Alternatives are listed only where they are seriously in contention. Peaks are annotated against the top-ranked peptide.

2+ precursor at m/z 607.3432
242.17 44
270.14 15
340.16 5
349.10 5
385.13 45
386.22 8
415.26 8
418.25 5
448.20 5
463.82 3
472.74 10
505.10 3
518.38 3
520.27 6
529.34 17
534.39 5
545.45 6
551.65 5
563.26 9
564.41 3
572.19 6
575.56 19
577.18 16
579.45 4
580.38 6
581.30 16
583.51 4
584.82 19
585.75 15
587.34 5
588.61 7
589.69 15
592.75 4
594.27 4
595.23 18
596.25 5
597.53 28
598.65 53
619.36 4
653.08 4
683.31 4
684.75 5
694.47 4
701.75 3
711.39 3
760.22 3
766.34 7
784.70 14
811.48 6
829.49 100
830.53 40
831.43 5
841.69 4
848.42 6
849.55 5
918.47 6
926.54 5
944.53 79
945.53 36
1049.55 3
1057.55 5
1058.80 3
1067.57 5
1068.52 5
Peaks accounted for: 418.25 is y4 | 829.49 is y8 | 415.26 is y8++ | 944.53 is y9 | 472.74 is y9++ | 1057.55 is y10 | 270.14 is b2 | 385.13 is b3 | 1067.57 is b10 | 811.48 is y8-H2O | 1049.55 is b10-H2O | 242.17 is a2 | 529.34 is y10++ or y5-NH3 | 598.65 is precursor-H2O++ | 386.22 is b3 13C | 830.53 is y8 13C | 945.53 is y9 13C
Best hit: [Carbamidomethyl]-VLDPEGKGTIK - 80%
Measured neutral mass: 1212.672 Da

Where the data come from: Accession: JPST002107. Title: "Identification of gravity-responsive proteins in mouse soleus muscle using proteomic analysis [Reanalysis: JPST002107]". organism=Mus musculus. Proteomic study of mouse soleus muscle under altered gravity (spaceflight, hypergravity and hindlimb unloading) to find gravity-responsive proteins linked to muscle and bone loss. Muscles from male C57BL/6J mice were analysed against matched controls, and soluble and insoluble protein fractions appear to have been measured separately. The digesting enzyme was trypsin. Instrument used: LTQ Orbitrap Elite. Fragmentation used: CID. Fragment tolerance: 0.5 m/z.